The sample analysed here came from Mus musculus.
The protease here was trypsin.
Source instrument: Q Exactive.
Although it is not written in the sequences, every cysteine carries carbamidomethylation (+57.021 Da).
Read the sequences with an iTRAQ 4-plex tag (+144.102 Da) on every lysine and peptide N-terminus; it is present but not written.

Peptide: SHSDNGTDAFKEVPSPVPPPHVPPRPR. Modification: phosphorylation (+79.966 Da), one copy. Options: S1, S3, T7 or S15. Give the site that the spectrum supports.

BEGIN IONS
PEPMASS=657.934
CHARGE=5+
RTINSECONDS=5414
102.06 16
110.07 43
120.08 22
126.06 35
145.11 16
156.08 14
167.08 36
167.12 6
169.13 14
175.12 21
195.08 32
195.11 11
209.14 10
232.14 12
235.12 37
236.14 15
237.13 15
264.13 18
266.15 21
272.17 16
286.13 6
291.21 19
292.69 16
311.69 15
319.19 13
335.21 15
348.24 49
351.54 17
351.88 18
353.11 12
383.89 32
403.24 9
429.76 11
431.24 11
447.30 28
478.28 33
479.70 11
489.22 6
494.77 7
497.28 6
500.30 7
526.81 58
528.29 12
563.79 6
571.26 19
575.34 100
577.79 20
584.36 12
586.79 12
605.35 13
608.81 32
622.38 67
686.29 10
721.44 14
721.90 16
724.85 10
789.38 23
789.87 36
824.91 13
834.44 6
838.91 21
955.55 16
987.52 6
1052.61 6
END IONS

Compatible with b8 2+ at 479.70, b12 2+ at 789.38 and b13 2+ at 838.91: S15. Not compatible: T7. b4 at 571.26, b12 2+ at 789.38 and b13 2+ at 838.91: consistent with S15, not with S3. On the basis of b4 at 571.26, b12 2+ at 789.38 and b13 2+ at 838.91, the site that fits is S15, not S1. Site assignment: S15 (SHSDNGTDAFKEVPS[Phospho]PVPPPHVPPRPR).

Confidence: 99%
Identified fragments:
mz,ion
175.12,y1 +R
272.17,y2 +P
622.38,y5 +PPR
311.69,y5 2+
721.44,y6 +V
429.76,y7 2+ +H
955.55,y8 +P
478.28,y8 2+
319.19,y8 3+
1052.61,y9 +P
526.81,y9 2+
351.54,y9 3+
575.34,y10 2+ +P
383.89,y10 3+
232.14,b1 +S
571.26,b4 +HSD
286.13,b4 2+
479.70,b8 2+
724.85,b11 2+ +AFK
789.38,b12 2+ +E
838.91,b13 2+ +V
605.35,y5-NH3
167.12,int(PP-CO)
195.11,int(PP)
209.14,int(HV-CO)
235.12,int(PH)
237.13,int(HV)
431.24,int(PPHV)
528.29,int(PPPHV)
102.06,imm. E
110.07,imm. H
120.08,imm. F
145.11,whole tag
351.88,y9 3+ isotope
789.87,b12 2+ isotope